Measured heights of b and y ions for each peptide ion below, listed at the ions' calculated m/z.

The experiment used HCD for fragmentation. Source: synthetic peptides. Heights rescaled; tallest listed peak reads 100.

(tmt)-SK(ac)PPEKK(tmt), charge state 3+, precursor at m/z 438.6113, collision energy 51
730.466; 9% "y4+"
633.413; 11% "y3+"
584.361; 6% "b3+"
504.371; 23% "y2+"
487.308; 100% "b2+"
376.276; 92% "y1+"
317.202; 53% "b1+"

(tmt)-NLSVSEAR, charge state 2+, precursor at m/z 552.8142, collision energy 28
930.509; 8% "b7+"
859.472; 42% "b6+"
761.415; 5% "y7+"
730.430; 7% "b5+"
648.331; 6% "y6+"
643.398; 10% "b4+"
561.299; 2% "y5+"
457.297; 8% "b2+"
375.199; 1% "y3+"
344.213; 9% "b1+"
246.156; 100% "y2+"
175.119; 20% "y1+"

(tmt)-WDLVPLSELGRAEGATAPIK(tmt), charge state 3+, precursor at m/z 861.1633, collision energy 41
1282.724; 1% "b9+"
1169.640; 3% "b8+"
1086.636; 3% "y9+"
1083.620; 3% "y19++"
1040.598; 1% "b7+"
1026.107; 5% "y18++"
1015.599; 2% "y8+"
998.539; 2% "b17++"
969.565; 3% "y17++"
963.020; 3% "b16++"
953.566; 4% "b6+"
920.031; 15% "y16++"
912.496; 1% "b15++"
886.556; 7% "y7+"
871.504; 1% "y15++"
848.467; 2% "b13++"
840.482; 1% "b5+"
829.534; 2% "y6+"
814.962; 2% "y14++"
771.446; 1% "y13++"
758.497; 4% "y5+"
748.427; 3% "b11++"
743.429; 49% "b4+"
706.925; 6% "y12++"
657.450; 11% "y4+"
650.383; 2% "y11++"
644.361; 56% "b3+"
586.413; 44% "y3+"
531.276; 100% "b2+"
489.360; 5% "y2+"
416.250; 15% "b1+"
376.276; 47% "y1+"
293.710; 2% "y3++"